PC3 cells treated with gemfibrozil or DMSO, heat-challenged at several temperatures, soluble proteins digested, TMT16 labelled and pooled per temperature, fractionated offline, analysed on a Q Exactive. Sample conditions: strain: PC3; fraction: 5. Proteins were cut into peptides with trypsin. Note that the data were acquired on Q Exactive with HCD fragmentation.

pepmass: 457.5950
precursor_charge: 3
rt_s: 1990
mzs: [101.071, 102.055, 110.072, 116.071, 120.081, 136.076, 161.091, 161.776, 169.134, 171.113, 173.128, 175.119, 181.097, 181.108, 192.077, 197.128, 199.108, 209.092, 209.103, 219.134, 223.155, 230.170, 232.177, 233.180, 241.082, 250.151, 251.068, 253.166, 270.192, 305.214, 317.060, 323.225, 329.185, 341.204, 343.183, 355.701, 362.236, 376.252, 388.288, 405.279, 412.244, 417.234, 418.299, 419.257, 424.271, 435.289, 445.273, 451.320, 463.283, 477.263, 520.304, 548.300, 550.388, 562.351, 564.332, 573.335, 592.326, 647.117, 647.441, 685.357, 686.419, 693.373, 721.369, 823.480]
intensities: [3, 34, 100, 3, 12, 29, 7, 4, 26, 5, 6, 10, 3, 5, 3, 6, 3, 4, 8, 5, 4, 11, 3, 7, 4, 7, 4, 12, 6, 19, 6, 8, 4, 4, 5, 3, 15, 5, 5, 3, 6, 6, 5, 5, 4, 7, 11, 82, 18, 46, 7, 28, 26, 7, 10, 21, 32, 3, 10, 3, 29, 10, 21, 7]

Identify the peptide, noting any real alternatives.
#1 (+304.21)-GDAHLRPTSL | 99%

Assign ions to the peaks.
y2 219.134, y4 417.234, y5 573.335, y6 686.419, y7 823.480, y7++ 412.244, b1 362.236, b2 477.263, b3 548.300, b4 685.357, b4++ 343.183, a3 520.304, imm. H 110.072, cleaved tag 305.214

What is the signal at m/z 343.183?
The peak at m/z 343.183 is assigned to b4++, which represents the first 4 residues (GDAH), charge 2+.